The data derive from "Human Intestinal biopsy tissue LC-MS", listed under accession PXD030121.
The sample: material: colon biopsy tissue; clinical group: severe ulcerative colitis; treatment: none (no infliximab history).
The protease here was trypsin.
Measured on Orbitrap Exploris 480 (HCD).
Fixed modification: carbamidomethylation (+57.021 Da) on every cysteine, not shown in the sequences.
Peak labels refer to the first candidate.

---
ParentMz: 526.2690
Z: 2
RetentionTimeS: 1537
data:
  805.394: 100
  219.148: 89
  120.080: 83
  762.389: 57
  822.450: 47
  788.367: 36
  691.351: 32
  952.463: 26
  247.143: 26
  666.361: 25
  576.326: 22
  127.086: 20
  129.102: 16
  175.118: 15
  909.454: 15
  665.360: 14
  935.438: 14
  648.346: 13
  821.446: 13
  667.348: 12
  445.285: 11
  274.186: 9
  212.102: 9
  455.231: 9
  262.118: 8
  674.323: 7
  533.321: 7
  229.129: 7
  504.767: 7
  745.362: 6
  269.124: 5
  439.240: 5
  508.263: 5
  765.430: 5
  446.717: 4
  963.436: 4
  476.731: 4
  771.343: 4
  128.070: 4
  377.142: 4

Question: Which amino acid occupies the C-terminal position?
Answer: Arginine, R.

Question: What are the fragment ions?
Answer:
| m/z | ion |
|---|---|
| 120.080 | imm. F |
| 175.118 | y1 |
| 219.148 | a2 |
| 247.143 | b2 |
| 262.118 | internal FN |
| 274.186 | y2 |
| 377.142 | internal FND |
| 445.285 | y3 |
| 476.731 | y7²⁺ |
| 576.326 | y4 |
| 674.323 | y5-NH3 |
| 691.351 | y5 |
| 788.367 | y6-NH3 |
| 805.394 | y6 |
| 935.438 | y7-NH3 |
| 952.463 | y7 |

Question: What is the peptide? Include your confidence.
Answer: VFNDMK[Carbamyl]VR
Estimated confidence: highly likely

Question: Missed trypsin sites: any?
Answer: No missed cleavages.

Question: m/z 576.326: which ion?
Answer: The annotation at m/z 576.326 is y4, which stands for the last 4 residues (MKVR), charge 1+.

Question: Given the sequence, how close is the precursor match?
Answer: The computed m/z is 526.2713; the error is therefore -4.4 ppm.

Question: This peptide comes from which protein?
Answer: Cofilin-1 (CFL1, P23528), residues 14 to 21; it is shared, with other genes numbering 1.